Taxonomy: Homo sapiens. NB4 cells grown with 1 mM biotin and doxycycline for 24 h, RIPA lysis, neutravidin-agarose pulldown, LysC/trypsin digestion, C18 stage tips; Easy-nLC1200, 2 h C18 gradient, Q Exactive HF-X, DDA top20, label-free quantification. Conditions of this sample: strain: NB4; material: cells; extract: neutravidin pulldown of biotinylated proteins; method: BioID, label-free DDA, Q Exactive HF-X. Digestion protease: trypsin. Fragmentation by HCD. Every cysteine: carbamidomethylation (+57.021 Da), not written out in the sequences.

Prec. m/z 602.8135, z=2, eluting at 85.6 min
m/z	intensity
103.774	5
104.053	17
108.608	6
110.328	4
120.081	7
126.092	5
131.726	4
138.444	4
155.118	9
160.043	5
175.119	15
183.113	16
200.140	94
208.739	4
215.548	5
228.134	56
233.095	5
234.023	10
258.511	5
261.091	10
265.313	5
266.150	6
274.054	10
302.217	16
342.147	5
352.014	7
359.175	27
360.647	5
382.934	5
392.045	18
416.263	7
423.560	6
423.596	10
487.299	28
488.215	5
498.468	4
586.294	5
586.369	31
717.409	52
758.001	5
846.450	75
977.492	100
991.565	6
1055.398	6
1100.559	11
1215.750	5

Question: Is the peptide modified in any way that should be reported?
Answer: No, there is none to report.

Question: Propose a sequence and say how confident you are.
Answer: NLMEMVAQLR
Estimated confidence: confident

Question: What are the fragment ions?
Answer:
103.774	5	?
104.053	17	Imm-M
108.608	6	?
110.328	4	?
120.081	7	?
126.092	5	?
131.726	4	?
138.444	4	?
155.118	9	?
160.043	5	?
175.119	15	y1
183.113	16	?
200.140	94	a2
208.739	4	?
215.548	5	?
228.134	56	b2
233.095	5	int. ME-CO
234.023	10	?
258.511	5	?
261.091	10	int. ME
265.313	5	?
266.150	6	?
274.054	10	?
302.217	16	?
342.147	5	b3-NH3
352.014	7	?
359.175	27	b3
360.647	5	?
382.934	5	?
392.045	18	?
416.263	7	y3
423.560	6	?
423.596	10	?
487.299	28	y4
488.215	5	b4
498.468	4	?
586.294	5	?
586.369	31	y5
717.409	52	y6
758.001	5	?
846.450	75	y7
977.492	100	y8
991.565	6	?
1055.398	6	?
1100.559	11	?
1215.750	5	?